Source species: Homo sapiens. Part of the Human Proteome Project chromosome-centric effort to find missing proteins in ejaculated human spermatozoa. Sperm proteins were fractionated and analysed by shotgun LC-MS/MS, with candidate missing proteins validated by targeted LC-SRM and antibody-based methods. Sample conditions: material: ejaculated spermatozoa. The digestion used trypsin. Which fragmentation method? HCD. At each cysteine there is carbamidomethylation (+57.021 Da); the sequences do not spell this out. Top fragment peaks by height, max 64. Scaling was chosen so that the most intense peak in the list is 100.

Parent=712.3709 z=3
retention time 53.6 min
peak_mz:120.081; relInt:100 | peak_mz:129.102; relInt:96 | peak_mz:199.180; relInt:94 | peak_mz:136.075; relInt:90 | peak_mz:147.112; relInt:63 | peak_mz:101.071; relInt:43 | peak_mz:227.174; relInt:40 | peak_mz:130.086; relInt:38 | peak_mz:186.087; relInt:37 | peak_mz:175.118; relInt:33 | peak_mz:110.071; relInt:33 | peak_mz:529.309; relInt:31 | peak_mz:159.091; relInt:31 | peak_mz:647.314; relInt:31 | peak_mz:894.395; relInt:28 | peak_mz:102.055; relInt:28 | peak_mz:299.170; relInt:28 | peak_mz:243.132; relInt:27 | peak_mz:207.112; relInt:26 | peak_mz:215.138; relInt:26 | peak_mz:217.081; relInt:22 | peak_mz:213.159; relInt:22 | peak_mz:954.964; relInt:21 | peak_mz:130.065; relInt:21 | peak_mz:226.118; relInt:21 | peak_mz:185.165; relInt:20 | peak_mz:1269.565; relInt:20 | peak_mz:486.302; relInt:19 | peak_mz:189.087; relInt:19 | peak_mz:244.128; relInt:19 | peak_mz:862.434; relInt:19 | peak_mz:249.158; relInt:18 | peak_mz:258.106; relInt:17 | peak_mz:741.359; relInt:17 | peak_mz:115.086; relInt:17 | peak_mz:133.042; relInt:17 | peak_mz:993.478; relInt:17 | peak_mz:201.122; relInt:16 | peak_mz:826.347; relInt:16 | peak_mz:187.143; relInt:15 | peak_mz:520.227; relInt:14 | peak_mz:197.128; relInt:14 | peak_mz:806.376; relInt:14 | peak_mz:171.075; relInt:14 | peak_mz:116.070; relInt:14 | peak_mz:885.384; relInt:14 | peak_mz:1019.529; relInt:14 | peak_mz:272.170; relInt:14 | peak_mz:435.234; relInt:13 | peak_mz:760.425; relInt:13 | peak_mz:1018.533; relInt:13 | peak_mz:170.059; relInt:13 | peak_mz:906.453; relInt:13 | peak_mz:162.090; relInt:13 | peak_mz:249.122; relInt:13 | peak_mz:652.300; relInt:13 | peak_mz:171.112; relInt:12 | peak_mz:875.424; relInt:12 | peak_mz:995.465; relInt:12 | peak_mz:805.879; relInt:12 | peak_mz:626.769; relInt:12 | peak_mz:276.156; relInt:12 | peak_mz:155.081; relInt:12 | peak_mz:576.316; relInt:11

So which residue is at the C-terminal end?
K = lysine.

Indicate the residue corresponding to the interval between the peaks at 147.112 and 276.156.
The interval measures 129.044 and matches glutamate (E), residue mass 129.043.

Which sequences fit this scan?
ILGQIELVQQQHVEDEEK - 99%

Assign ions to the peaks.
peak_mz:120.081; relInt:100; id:none | peak_mz:129.102; relInt:96; id:y1-18 | peak_mz:199.180; relInt:94; id:a2 | peak_mz:136.075; relInt:90; id:none | peak_mz:147.112; relInt:63; id:y1 | peak_mz:101.071; relInt:43; id:imm. Q | peak_mz:227.174; relInt:40; id:b2 | peak_mz:130.086; relInt:38; id:y1-17 | peak_mz:186.087; relInt:37; id:none | peak_mz:175.118; relInt:33; id:none | peak_mz:110.071; relInt:33; id:imm. H | peak_mz:529.309; relInt:31; id:none | peak_mz:159.091; relInt:31; id:none | peak_mz:647.314; relInt:31; id:none | peak_mz:894.395; relInt:28; id:none | peak_mz:102.055; relInt:28; id:imm. E | peak_mz:299.170; relInt:28; id:int. LGQ | peak_mz:243.132; relInt:27; id:none | peak_mz:207.112; relInt:26; id:none | peak_mz:215.138; relInt:26; id:none | peak_mz:217.081; relInt:22; id:none | peak_mz:213.159; relInt:22; id:none | peak_mz:954.964; relInt:21; id:y16^2 | peak_mz:130.065; relInt:21; id:none | peak_mz:226.118; relInt:21; id:none | peak_mz:185.165; relInt:20; id:none | peak_mz:1269.565; relInt:20; id:y10 | peak_mz:486.302; relInt:19; id:none | peak_mz:189.087; relInt:19; id:none | peak_mz:244.128; relInt:19; id:none | peak_mz:862.434; relInt:19; id:y14^2 | peak_mz:249.158; relInt:18; id:none | peak_mz:258.106; relInt:17; id:none | peak_mz:741.359; relInt:17; id:y12^2 | peak_mz:115.086; relInt:17; id:none | peak_mz:133.042; relInt:17; id:none | peak_mz:993.478; relInt:17; id:none | peak_mz:201.122; relInt:16; id:none | peak_mz:826.347; relInt:16; id:none | peak_mz:187.143; relInt:15; id:none | peak_mz:520.227; relInt:14; id:y4 | peak_mz:197.128; relInt:14; id:none | peak_mz:806.376; relInt:14; id:y13^2 M+1 | peak_mz:171.075; relInt:14; id:none | peak_mz:116.070; relInt:14; id:none | peak_mz:885.384; relInt:14; id:y7 | peak_mz:1019.529; relInt:14; id:none | peak_mz:272.170; relInt:14; id:none | peak_mz:435.234; relInt:13; id:none | peak_mz:760.425; relInt:13; id:none | peak_mz:1018.533; relInt:13; id:none | peak_mz:170.059; relInt:13; id:none | peak_mz:906.453; relInt:13; id:none | peak_mz:162.090; relInt:13; id:none | peak_mz:249.122; relInt:13; id:none | peak_mz:652.300; relInt:13; id:none | peak_mz:171.112; relInt:12; id:none | peak_mz:875.424; relInt:12; id:none | peak_mz:995.465; relInt:12; id:none | peak_mz:805.879; relInt:12; id:y13^2 | peak_mz:626.769; relInt:12; id:y10-17^2 | peak_mz:276.156; relInt:12; id:y2 | peak_mz:155.081; relInt:12; id:none | peak_mz:576.316; relInt:11; id:none

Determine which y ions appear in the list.
y1, y2, y4, y7, y10, y12, y13, y14 and y16.

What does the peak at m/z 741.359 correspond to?
The ion y12^2 accounts for m/z 741.359: the last 12 residues (LVQQQHVEDEEK), charge 2+.